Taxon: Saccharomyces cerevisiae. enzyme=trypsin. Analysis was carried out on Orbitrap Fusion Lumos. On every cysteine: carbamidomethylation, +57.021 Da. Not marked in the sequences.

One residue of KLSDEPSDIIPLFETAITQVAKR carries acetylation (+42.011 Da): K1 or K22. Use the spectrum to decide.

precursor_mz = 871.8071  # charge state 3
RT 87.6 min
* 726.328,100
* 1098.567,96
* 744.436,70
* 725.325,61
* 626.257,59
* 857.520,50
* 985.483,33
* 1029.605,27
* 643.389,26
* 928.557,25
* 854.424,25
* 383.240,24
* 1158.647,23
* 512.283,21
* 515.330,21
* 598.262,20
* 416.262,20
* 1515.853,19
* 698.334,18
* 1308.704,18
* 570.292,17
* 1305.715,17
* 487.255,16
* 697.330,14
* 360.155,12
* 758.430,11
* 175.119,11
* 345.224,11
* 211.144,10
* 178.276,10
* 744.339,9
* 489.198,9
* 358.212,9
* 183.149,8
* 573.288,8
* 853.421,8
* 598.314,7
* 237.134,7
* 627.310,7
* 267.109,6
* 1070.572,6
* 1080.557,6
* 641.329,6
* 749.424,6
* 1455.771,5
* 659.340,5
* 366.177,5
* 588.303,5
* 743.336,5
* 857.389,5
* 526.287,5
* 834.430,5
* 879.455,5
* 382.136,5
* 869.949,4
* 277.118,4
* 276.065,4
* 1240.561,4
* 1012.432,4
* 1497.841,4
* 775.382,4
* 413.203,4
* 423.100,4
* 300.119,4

The modification is located at K22, i.e. KLSDEPSDIIPLFETAITQVAK(+42.01)R. Compatible with y6 at 744.436, y7 at 857.520 and b10 at 1098.567: K22. Not compatible: K1.

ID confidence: good, 90%
Peak labels: y1 (175.119), y2 (345.224), y3 (416.262), y4 (515.330), y5 (643.389), y6 (744.436), y7 (857.520), y8 (928.557), y9 (1029.605), y10 (1158.647), y11 (1305.715), y13 (1515.853), y13²⁺ (758.430), b5 (573.288), b9 (985.483), b10 (1098.567), b11²⁺ (598.314), b12 (1308.704), b13 (1455.771), y13-H2O (1497.841), y13-H2O²⁺ (749.424), b10-H2O (1080.557), b15-H2O²⁺ (834.430), b16-H2O²⁺ (869.949), a10 (1070.572), internal IP-CO (183.149), internal IP (211.144), internal FE (277.118), internal PSD (300.119), internal PLF (358.212), internal PSDI (413.203), internal PLFE (487.255), internal PSDII (526.287), internal PLFET (588.303), internal PLFETA (659.340)